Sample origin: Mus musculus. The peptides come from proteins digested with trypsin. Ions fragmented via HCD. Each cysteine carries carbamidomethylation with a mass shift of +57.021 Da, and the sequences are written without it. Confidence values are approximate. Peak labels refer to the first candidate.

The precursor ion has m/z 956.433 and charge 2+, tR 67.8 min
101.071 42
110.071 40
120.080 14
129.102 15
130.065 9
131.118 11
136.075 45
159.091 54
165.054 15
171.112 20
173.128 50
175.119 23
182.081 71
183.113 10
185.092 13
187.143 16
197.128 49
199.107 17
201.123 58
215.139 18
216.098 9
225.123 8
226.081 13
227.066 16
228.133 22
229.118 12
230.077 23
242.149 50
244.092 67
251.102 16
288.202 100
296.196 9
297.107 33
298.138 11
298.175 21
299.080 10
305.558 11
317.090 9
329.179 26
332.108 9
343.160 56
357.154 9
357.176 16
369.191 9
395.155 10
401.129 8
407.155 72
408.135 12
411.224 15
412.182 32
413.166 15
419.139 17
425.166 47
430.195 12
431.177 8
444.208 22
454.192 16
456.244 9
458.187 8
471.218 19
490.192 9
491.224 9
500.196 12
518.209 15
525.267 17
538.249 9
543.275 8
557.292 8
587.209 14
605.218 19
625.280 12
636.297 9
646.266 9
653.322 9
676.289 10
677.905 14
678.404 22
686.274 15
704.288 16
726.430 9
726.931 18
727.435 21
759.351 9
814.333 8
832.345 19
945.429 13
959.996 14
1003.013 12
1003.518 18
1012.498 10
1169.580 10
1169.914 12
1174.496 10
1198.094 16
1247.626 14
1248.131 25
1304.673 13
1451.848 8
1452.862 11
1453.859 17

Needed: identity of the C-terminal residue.
Tyrosine [Y].

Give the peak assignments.
y1 (182.08), y2 (297.11), y3 (425.17), y4 (538.25), y5 (625.28), b4 (490.19), b5 (605.22), b6 (704.29), b7 (832.35), b8 (945.43), b10 (1174.50), y3-H2O (407.16), y3-NH3 (408.14), b3-H2O (357.15), b5-H2O (587.21), b6-H2O (686.27), b7-H2O (814.33), a6 (676.29), internal-SLQ (329.18), internal-TDD (332.11), internal-DVQ (343.16), internal-LQD (357.18), internal-STDD (419.14), internal-NDIS (430.20), internal-TDDV (431.18), internal-SLQD (444.21), internal-DVQI (456.24), internal-DDVQ (458.19), internal-QIND (471.22), immonium Q (101.07), immonium Y (136.08), immonium W (159.09)

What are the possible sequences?
WSTDDVQINDISLQDY
Conf.: 0.99

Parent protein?
Small ribosomal subunit protein uS7 (Rps5, P97461), residues 23 to 38.

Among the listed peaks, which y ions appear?
y1, y2, y3, y4 and y5.

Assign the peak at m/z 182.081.
m/z 182.081, ion y1, the last residue (Y), charge 1+.